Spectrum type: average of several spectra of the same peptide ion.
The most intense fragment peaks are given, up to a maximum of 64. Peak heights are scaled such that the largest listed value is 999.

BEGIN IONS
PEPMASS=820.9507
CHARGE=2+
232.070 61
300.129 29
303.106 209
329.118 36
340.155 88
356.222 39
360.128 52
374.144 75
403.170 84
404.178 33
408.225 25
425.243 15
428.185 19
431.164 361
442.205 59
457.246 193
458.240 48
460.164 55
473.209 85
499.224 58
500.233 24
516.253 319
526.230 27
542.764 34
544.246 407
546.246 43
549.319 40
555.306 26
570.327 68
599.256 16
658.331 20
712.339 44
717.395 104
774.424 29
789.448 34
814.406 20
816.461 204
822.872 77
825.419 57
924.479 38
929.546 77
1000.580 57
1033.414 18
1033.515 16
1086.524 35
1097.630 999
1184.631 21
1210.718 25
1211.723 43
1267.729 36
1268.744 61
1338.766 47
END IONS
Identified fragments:
232.070 → b2
303.106 → b3
374.144 → b4
403.170 → a5
404.178 → a5 M+1
431.164 → b5
457.246 → y4
516.253 → a6
544.246 → b6
549.319 → y10^2
570.327 → y5
712.339 → b8
717.395 → y6
816.461 → y7
825.419 → b9
924.479 → b10
929.546 → y8
1000.580 → y9
1097.630 → y10
1184.631 → b12
1210.718 → y11
1267.729 → y12
1338.766 → y13
Likeliest peptide: C(+57.02)AAAGIPAIVFLPANR - 0.99

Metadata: This sample is of Zea mays origin. Ion dissociation was performed by CID.